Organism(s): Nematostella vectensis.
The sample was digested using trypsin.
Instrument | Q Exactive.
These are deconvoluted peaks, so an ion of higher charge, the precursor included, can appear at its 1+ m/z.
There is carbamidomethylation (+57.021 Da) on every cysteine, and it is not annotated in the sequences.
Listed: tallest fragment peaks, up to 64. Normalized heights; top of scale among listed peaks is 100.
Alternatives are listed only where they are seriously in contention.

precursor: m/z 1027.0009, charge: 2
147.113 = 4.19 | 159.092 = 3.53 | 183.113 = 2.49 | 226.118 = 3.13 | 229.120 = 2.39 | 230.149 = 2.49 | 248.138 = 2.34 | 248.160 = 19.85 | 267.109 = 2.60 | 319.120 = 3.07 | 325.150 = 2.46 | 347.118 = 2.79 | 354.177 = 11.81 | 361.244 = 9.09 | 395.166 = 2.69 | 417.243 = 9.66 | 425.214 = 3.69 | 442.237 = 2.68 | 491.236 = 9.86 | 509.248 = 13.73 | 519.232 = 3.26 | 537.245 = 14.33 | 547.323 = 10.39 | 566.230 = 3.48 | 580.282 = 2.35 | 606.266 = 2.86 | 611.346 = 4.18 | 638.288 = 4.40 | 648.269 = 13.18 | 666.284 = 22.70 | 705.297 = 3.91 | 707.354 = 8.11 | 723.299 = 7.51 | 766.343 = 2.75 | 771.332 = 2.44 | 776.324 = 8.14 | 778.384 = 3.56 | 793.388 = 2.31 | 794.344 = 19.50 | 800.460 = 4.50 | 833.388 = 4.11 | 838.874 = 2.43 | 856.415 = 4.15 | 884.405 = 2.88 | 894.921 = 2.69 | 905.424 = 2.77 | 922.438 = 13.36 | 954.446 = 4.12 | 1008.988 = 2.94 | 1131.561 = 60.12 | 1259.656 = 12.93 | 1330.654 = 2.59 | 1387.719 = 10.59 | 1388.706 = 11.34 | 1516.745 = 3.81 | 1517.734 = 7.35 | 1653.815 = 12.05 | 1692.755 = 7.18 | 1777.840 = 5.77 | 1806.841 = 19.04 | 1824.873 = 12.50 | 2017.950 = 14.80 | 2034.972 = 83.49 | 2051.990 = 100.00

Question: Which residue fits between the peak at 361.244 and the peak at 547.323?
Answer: The residue mass of tryptophan (W) is 186.079, which matches the gap of 186.079.

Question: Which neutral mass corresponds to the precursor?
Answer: Mass (neutral) 2051.987 Da, computed as (m/z − 1.00728) × 2.

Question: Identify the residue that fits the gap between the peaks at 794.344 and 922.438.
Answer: Gap 128.094: lysine (K), residue mass 128.095.

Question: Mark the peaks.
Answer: 147.113: y1 +K, 248.160: y2 +T, 361.244: y3 +L, 547.323: y4 +W, 707.354: y5 +C, 778.384: y6 +A, 1131.561: y9 +PQQ, 1259.656: y10 +K, 1387.719: y12 +GA, 1516.745: y13 +E, 1653.815: y14 +H, 1824.873: y16 +NG, 229.120: b2 +EV, 537.245: b5 +NGH, 666.284: b6 +E, 723.299: b7 +G, 794.344: b8 +A, 922.438: b9 +K, 1692.755: b15, 230.149: y2-H2O, 325.150: b3-H2O, 519.232: b5-H2O, 648.269: b6-H2O, 705.297: b7-H2O, 776.324: b8-H2O, 509.248: a5, 638.288: a6, 766.343: a8, 226.118: int. PQ, 267.109: int. HE, 319.120: int. CW-CO, 347.118: int. CW, 354.177: int. PQQ, 395.166: int. HEGA, 425.214: int. PQQA, 159.092: immonium W

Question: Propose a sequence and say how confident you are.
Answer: EVNGHEGAKPQQACWLTK - almost certain

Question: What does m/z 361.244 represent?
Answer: Peak at m/z 361.244, assigned y3: the last 3 residues (LTK), charge 1+.

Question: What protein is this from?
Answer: Coronin (NEMVEDRAFT_v1g12130, A7SAI2), residues 209 to 226.

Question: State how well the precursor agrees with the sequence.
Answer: The calculated m/z equals 1026.9996; accordingly, the error equals +1.2 ppm.

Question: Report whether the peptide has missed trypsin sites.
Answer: The peptide contains none.